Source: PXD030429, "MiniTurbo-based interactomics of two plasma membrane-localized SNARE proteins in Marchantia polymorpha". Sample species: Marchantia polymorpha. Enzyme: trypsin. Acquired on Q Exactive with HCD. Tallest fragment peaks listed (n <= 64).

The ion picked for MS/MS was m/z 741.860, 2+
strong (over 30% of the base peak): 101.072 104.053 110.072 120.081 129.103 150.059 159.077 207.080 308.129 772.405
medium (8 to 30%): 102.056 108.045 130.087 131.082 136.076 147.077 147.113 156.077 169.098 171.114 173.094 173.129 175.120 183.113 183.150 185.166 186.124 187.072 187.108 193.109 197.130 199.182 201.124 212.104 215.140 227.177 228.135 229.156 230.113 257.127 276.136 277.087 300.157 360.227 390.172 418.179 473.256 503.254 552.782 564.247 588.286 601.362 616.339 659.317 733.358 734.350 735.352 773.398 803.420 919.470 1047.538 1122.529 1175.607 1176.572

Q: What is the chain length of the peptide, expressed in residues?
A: A total of 15 residues.

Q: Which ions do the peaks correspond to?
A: 101.07 is Imm-Q, 104.05 is Imm-M, 120.08 is Imm-F, 150.06 is y1, 169.10 is b2-NH3, 186.12 is b2, 207.08 is y2, 212.10 is internal-GAT-H2O, 230.11 is internal-GAT, 257.13 is internal-QGA, 300.16 is internal-DAL, 308.13 is y3, 418.18 is y5-H2O, 473.26 is b5, 552.78 is b11(2+), 564.25 is y6, 588.29 is b6, 659.32 is b7, 733.36 is precursor-NH3(2+), 772.41 is b8, 919.47 is b9, 1047.54 is b10, 1175.61 is b12

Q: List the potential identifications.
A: GKGMVDALFQGATGM - 99%